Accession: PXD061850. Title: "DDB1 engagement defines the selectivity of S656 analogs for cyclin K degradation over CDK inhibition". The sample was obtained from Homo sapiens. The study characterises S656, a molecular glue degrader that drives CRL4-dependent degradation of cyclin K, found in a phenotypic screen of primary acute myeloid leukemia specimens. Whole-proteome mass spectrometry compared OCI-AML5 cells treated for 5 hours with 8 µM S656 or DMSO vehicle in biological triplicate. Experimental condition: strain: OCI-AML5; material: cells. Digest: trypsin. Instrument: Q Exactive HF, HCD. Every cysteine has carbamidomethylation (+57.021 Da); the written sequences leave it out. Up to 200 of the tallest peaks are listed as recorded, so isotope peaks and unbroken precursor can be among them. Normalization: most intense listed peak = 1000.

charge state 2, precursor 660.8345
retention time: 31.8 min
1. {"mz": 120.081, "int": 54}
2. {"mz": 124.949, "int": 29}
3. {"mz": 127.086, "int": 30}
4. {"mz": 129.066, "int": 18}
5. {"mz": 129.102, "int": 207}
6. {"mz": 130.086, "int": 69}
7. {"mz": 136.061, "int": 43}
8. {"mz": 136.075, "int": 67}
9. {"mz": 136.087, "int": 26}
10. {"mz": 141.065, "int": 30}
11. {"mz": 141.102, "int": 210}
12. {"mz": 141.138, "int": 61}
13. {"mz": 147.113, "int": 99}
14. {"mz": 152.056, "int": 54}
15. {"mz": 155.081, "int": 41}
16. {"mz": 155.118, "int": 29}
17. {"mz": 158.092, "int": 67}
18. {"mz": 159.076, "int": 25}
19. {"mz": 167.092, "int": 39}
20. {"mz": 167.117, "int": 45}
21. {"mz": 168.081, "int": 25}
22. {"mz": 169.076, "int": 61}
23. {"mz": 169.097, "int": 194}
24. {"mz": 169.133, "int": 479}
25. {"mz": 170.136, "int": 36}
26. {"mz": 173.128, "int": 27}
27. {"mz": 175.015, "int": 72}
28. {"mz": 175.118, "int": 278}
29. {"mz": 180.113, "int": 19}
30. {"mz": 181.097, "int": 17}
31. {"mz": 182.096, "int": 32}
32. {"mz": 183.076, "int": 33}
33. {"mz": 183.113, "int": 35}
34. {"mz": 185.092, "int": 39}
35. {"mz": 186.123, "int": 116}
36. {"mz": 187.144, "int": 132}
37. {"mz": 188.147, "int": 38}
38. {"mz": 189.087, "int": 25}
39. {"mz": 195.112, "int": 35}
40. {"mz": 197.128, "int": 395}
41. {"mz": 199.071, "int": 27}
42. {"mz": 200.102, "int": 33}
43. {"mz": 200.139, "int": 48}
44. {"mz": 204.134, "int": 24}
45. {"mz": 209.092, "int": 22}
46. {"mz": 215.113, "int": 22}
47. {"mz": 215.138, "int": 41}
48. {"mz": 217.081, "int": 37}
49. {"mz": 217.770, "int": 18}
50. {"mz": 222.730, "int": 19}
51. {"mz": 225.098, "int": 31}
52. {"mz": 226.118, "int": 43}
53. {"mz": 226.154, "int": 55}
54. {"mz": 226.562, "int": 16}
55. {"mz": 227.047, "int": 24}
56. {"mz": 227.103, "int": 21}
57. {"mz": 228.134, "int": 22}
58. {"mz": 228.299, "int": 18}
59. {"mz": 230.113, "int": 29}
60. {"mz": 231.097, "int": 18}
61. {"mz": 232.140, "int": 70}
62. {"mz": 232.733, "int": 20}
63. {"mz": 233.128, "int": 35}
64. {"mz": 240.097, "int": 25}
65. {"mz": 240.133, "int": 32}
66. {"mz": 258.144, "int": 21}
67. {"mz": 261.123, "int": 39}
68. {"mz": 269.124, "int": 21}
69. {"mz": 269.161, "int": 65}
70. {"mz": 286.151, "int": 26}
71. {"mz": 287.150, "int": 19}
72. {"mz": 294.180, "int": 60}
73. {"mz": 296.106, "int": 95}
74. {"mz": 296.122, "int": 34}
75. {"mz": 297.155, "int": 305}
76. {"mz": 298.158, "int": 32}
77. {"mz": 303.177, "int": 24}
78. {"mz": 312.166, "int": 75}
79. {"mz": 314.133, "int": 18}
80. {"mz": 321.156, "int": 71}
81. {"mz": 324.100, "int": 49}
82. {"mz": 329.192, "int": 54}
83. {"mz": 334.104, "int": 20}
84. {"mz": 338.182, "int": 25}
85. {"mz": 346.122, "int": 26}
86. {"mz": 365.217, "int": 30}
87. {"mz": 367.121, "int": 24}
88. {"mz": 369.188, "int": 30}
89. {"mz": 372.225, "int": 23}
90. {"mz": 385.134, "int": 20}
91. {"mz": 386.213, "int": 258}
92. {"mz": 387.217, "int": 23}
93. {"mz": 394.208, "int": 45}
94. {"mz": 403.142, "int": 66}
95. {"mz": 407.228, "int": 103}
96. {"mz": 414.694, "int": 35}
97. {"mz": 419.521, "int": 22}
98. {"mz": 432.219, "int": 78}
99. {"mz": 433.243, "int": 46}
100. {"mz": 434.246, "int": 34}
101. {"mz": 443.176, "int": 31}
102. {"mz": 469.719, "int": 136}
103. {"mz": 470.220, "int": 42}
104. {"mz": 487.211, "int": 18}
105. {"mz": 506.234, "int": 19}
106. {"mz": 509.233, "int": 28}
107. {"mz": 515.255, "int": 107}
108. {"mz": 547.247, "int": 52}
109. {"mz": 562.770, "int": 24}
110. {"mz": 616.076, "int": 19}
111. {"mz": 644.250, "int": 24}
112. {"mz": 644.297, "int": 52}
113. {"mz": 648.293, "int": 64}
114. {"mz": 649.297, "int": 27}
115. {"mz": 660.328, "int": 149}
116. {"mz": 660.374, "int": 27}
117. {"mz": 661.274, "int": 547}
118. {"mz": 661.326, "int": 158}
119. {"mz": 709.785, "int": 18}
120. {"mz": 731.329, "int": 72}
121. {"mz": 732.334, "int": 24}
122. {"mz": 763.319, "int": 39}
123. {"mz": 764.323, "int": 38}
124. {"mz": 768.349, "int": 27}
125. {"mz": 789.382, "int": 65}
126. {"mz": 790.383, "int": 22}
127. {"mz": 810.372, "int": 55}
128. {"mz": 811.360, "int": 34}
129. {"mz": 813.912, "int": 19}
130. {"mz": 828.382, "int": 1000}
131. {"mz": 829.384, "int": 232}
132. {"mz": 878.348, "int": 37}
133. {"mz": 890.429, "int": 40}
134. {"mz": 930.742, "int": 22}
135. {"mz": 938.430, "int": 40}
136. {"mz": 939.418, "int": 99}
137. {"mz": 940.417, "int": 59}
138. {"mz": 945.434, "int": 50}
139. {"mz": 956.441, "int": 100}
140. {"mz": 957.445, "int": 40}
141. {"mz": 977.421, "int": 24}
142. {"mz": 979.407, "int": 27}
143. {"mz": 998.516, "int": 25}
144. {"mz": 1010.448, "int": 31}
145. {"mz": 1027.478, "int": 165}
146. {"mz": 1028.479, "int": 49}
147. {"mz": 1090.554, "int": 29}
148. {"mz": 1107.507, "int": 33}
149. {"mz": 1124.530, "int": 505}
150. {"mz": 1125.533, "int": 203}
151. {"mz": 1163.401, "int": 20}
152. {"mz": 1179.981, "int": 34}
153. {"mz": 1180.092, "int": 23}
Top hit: [Delta:H(2)C(2)]-VAPAQPSEEGPGR
Conf.: probable, 85%
Alternatives: something unlisted [outside chance, 15%]
PTMs: an acetaldehyde adduct on the N-terminus
Error: +5.7 ppm
Cleavages seen: 11 of 12
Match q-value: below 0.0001
Protein: Eukaryotic translation initiation factor 4B (EIF4B, P23588)
Residues: 512-524
Organism: Homo sapiens
Order not fixed by the main ion series: V1-A2
Assigned peaks: 828.382 y8, 1124.530 y11, 169.133 a2, 197.128 b2, 297.155 PAQ internal, 175.118 y1, 386.213 y4, 829.384 y8 13C, 141.102 AP-CO internal, 1125.533 y11 13C, 169.097 AP internal, 1027.478 y10, 469.719 y9-H2O++, 515.255 y5, 956.441 y9, 939.418 y9-NH3, 312.166 y3-NH3, 731.329 y7, 232.140 y2, 158.092 y1-NH3, 403.142 SEEG internal, 789.382 b8-NH3, 294.180 b3, 940.417 y9-NH3 13C, 810.372 y8-H2O, 329.192 y3, 644.297 y6, 1028.479 y10 13C, 394.208 PAQP internal, 226.118 QP internal, 470.220 y9-H2O++ 13C, 155.081 GP internal, 938.430 y9-H2O, 957.445 y9 13C, 185.092 PS internal, 217.081 SE internal, 170.136 a2 13C, 414.694 y8++, 811.360 y8-NH3, 296.122 PSE-H2O internal, 200.102 AQ internal, 1107.507 y11-NH3, 240.133 APA internal, 298.158 PAQ internal 13C, 1010.448 y10-NH3, 443.176 PSEE internal, 127.086 GP-CO internal, 369.188 y4-NH3, 365.217 b4, 199.071 SE-H2O internal, 346.122 SEE internal, 189.087 SE-CO internal, 562.770 y11++, 732.334 y7 13C, 387.217 y4 13C, 215.113 y2-NH3, 790.383 b8-NH3 13C, 314.133 PSE internal